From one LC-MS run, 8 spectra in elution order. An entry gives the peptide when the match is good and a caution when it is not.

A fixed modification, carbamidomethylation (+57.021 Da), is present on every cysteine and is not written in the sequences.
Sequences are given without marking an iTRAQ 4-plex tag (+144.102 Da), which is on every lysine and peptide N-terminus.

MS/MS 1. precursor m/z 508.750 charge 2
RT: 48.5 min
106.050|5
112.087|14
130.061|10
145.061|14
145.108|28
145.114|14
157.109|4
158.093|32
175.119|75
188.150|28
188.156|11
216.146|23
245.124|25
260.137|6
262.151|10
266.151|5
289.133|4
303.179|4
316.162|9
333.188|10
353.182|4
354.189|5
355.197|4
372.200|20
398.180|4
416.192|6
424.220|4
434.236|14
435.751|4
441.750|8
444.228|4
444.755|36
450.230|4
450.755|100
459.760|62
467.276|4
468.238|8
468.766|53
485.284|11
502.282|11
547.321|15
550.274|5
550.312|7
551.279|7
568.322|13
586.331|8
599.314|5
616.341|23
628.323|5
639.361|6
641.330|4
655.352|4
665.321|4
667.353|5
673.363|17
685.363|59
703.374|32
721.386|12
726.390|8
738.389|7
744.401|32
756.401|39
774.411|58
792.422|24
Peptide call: ASS(+79.97)LTASR - confident
Matched peaks:
| m/z | ion |
|---|---|
| 175.119 | y1 |
| 262.151 | y2 |
| 333.188 | y3 |
| 434.236 | y4 |
| 547.321 | y5 |
| 216.146 | b1 |
| 303.179 | b2 |
| 157.109 | y1-H2O |
| 158.093 | y1-NH3 |
| 245.124 | y2-NH3 |
| 316.162 | y3-NH3 |
| 616.341 | y6-H3PO4 |
| 703.374 | y7-H3PO4 |
| 372.200 | b3-H3PO4 |
| 485.284 | b4-H3PO4 |
| 586.331 | b5-H3PO4 |
| 744.401 | b7-H3PO4 |
| 188.150 | a1 |
| 459.760 | parent-H3PO4^2+ |
| 112.087 | R-NH3 immonium |
| 145.108 | whole tag |

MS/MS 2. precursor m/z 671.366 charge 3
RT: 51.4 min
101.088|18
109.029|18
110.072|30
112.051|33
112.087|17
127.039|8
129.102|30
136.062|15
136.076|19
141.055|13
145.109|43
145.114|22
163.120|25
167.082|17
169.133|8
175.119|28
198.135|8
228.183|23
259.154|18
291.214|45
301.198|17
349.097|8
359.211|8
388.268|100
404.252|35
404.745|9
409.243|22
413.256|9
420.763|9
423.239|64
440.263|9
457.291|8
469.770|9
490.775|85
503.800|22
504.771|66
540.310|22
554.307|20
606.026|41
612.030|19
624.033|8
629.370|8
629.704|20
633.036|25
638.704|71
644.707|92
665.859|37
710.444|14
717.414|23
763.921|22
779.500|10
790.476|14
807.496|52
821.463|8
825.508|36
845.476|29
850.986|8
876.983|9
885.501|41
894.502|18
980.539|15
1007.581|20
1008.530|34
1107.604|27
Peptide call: NGKEQYVPPRS(+79.97)PK - fairly confident
Matched peaks:
| m/z | ion |
|---|---|
| 291.214 | y1 |
| 388.268 | y2 |
| 259.154 | b1 |
| 717.414 | b4 |
| 359.211 | b4^2+ |
| 845.476 | b5 |
| 423.239 | b5^2+ |
| 1008.530 | b6 |
| 504.771 | b6^2+ |
| 1107.604 | b7 |
| 554.307 | b7^2+ |
| 457.291 | y3-H3PO4 |
| 710.444 | y5-H3PO4 |
| 807.496 | y6-H3PO4 |
| 404.252 | y6-H3PO4^2+ |
| 763.921 | b11-H3PO4^2+ |
| 980.539 | a6 |
| 638.704 | parent-H3PO4^3+ |
| 112.087 | R-NH3 immonium |
| 136.076 | Y immonium |
| 145.109 | whole tag |

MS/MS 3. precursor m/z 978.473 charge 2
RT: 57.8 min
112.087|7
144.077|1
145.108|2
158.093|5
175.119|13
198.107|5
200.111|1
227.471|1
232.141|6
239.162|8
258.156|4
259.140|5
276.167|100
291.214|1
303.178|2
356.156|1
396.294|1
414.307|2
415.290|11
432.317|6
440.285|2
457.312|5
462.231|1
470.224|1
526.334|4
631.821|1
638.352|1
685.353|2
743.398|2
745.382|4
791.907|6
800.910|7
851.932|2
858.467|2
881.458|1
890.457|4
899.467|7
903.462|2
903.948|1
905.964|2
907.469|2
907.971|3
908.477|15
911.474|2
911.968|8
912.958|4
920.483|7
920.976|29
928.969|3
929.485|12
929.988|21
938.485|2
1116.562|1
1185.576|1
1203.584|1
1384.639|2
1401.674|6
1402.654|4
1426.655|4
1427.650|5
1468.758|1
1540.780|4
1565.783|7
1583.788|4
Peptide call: RRS(+79.97)ESSGNLPSVADTR - leaning; else RRSES(+79.97)SGNLPSVADTR - doubtful
Matched peaks, assuming the first:
| m/z | ion |
|---|---|
| 175.119 | y1 |
| 276.167 | y2 |
| 462.231 | y4 |
| 745.382 | y7 |
| 858.467 | y8 |
| 1116.562 | y11 |
| 1203.584 | y12 |
| 457.312 | b2 |
| 158.093 | y1-NH3 |
| 258.156 | y2-H2O |
| 259.140 | y2-NH3 |
| 1185.576 | y12-H2O |
| 1401.674 | y14-H3PO4 |
| 440.285 | b2-NH3 |
| 526.334 | b3-H3PO4 |
| 791.907 | b14-H3PO4^2+ |
| 929.485 | parent-H3PO4^2+ |
| 470.224 | int(PSVAD) |
| 112.087 | R-NH3 immonium |
| 145.108 | whole tag |
| 929.988 | parent-H3PO4^2+ iso1 |

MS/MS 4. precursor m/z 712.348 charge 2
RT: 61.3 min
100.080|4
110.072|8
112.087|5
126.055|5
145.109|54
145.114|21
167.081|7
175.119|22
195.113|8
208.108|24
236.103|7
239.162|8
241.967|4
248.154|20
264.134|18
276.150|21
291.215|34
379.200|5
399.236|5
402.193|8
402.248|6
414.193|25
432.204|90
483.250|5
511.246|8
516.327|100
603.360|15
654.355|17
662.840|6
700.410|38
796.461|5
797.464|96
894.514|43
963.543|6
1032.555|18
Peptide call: MSS(+79.97)PPPSPQK - fairly confident; else MS(+79.97)SPPPSPQK - doubtful
Matched peaks, assuming the first:
| m/z | ion |
|---|---|
| 291.215 | y1 |
| 516.327 | y3 |
| 603.360 | y4 |
| 700.410 | y5 |
| 797.464 | y6 |
| 399.236 | y6^2+ |
| 894.514 | y7 |
| 276.150 | b1 |
| 402.248 | y2-NH3 |
| 963.543 | y8-H3PO4 |
| 432.204 | b3-H3PO4 |
| 248.154 | a1 |
| 195.113 | int(PP) |
| 379.200 | int(PPPS) |
| 145.109 | whole tag |

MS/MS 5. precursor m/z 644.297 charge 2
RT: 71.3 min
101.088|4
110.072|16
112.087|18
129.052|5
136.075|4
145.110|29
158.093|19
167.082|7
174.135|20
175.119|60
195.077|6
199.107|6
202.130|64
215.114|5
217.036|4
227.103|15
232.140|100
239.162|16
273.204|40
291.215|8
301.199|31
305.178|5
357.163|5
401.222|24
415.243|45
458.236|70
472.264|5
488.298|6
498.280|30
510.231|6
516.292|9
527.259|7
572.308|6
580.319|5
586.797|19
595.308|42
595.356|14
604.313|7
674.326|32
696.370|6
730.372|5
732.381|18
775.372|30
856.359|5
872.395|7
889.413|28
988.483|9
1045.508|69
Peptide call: GVNTFS(+79.97)PEGR - confident
Matched peaks:
| m/z | ion |
|---|---|
| 175.119 | y1 |
| 232.140 | y2 |
| 458.236 | y4 |
| 202.130 | b1 |
| 301.199 | b2 |
| 415.243 | b3 |
| 516.292 | b4 |
| 158.093 | y1-NH3 |
| 215.114 | y2-NH3 |
| 527.259 | y5-H3PO4 |
| 674.326 | y6-H3PO4 |
| 775.372 | y7-H3PO4 |
| 889.413 | y8-H3PO4 |
| 988.483 | y9-H3PO4 |
| 498.280 | b4-H2O |
| 732.381 | b6-H3PO4 |
| 174.135 | a1 |
| 273.204 | a2 |
| 488.298 | a4 |
| 595.308 | parent-H3PO4^2+ |
| 199.107 | int(PE-CO) |
| 227.103 | int(PE) |
| 112.087 | R-NH3 immonium |
| 145.110 | whole tag |

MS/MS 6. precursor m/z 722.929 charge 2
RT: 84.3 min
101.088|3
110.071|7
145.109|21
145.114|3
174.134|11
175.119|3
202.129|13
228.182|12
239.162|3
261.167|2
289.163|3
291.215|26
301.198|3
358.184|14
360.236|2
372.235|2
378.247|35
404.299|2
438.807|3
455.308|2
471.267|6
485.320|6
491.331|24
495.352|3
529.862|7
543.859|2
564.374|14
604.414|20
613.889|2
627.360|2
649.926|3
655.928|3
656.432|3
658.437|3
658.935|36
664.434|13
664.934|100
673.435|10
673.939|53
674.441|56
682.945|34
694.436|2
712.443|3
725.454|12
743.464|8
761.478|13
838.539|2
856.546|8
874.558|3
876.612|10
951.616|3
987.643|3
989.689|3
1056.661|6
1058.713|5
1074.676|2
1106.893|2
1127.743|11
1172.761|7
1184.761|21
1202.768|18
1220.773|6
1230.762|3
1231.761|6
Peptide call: GSS(+79.97)LKILSK - confident
Matched peaks:
| m/z | ion |
|---|---|
| 291.215 | y1 |
| 378.247 | y2 |
| 491.331 | y3 |
| 604.414 | y4 |
| 876.612 | y5 |
| 438.807 | y5^2+ |
| 989.689 | y6 |
| 495.352 | y6^2+ |
| 202.129 | b1 |
| 289.163 | b2 |
| 360.236 | y2-H2O |
| 1058.713 | y7-H3PO4 |
| 529.862 | y7-H3PO4^2+ |
| 358.184 | b3-H3PO4 |
| 471.267 | b4-H3PO4 |
| 743.464 | b5-H3PO4 |
| 372.235 | b5-H3PO4^2+ |
| 856.546 | b6-H3PO4 |
| 485.320 | b7-H3PO4^2+ |
| 1056.661 | b8-H3PO4 |
| 174.134 | a1 |
| 261.167 | a2 |
| 673.939 | parent-H3PO4^2+ |
| 145.109 | whole tag |
| 674.441 | parent-H3PO4^2+ iso1 |

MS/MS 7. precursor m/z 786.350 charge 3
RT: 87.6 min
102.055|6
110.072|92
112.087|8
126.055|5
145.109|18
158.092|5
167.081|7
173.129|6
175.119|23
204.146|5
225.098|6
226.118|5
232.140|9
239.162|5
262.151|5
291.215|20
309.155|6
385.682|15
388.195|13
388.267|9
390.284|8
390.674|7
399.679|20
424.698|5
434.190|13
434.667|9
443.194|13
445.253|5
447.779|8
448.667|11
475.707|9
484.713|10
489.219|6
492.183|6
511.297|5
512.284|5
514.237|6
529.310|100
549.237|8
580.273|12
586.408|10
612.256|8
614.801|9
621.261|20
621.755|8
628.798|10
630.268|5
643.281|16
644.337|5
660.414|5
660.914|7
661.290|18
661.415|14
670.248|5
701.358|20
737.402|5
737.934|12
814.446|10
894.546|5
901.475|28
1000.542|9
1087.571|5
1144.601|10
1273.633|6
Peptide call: SS(+79.97)SGSEHSTEGSVSLGDGPLSR - doubtful; else SSS(+79.97)GSEHSTEGSVSLGDGPLSR - doubtful; else SSSGS(+79.97)EHSTEGSVSLGDGPLSR - doubtful; else S(+79.97)SSGSEHSTEGSVSLGDGPLSR - doubtful
Matched peaks, assuming the first:
| m/z | ion |
|---|---|
| 175.119 | y1 |
| 262.151 | y2 |
| 529.310 | y5 |
| 644.337 | y6 |
| 701.358 | y7 |
| 814.446 | y8 |
| 901.475 | y9 |
| 1000.542 | y10 |
| 1087.571 | y11 |
| 1144.601 | y12 |
| 1273.633 | y13 |
| 232.140 | b1 |
| 448.667 | b7^2+ |
| 492.183 | b8^2+ |
| 158.092 | y1-NH3 |
| 511.297 | y5-H2O |
| 512.284 | y5-NH3 |
| 388.195 | b3-H3PO4 |
| 661.290 | b6-H3PO4 |
| 399.679 | b7-H3PO4^2+ |
| 443.194 | b8-H3PO4^2+ |
| 630.268 | b12-H3PO4^2+ |
| 670.248 | b12-H2O^2+ |
| 204.146 | a1 |
| 225.098 | int(HS) |
| 102.055 | E immonium |
| 110.072 | H immonium |
| 112.087 | R-NH3 immonium |
| 145.109 | whole tag |

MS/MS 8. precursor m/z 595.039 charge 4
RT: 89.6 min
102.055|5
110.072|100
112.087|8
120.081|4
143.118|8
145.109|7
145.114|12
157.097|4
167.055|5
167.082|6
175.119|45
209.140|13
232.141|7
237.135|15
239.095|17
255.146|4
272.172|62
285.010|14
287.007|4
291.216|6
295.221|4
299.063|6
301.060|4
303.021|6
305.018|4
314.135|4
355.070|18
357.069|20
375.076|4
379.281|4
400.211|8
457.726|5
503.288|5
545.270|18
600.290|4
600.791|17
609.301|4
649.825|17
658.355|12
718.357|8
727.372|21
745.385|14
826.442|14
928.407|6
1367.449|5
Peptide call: SPSEISVHVGIDDTSRNS(+79.97)PR - leaning; else SPSEISVHVGIDDTS(+79.97)RNSPR - doubtful; else SPSEISVHVGIDDT(+79.97)SRNSPR - doubtful
Matched peaks, assuming the first:
| m/z | ion |
|---|---|
| 175.119 | y1 |
| 272.172 | y2 |
| 232.141 | b1 |
| 545.270 | b4 |
| 658.355 | b5 |
| 745.385 | b6 |
| 255.146 | y2-NH3 |
| 400.211 | y7-H3PO4^2+ |
| 457.726 | y8-H3PO4^2+ |
| 600.290 | y11-H3PO4^2+ |
| 649.825 | y12-H3PO4^2+ |
| 718.357 | y13-H3PO4^2+ |
| 727.372 | b6-H2O |
| 826.442 | b7-H2O |
| 157.097 | int(VG) |
| 209.140 | int(VH-CO) |
| 237.135 | int(VH) |
| 314.135 | int(PSE) |
| 102.055 | E immonium |
| 110.072 | H immonium |
| 112.087 | R-NH3 immonium |
| 145.109 | whole tag |

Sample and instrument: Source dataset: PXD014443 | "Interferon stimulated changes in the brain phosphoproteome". Sampled organism(s): Mus musculus. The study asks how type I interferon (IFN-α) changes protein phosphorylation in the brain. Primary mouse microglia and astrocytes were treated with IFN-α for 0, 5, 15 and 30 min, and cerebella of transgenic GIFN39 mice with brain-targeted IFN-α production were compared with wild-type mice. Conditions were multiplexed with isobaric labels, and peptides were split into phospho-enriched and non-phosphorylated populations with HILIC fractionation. The sample: material: primary astrocytes; extract: singly phosphorylated peptides; fraction: 2. Digestion of the proteins employed trypsin. For these measurements the instrument was Q Exactive.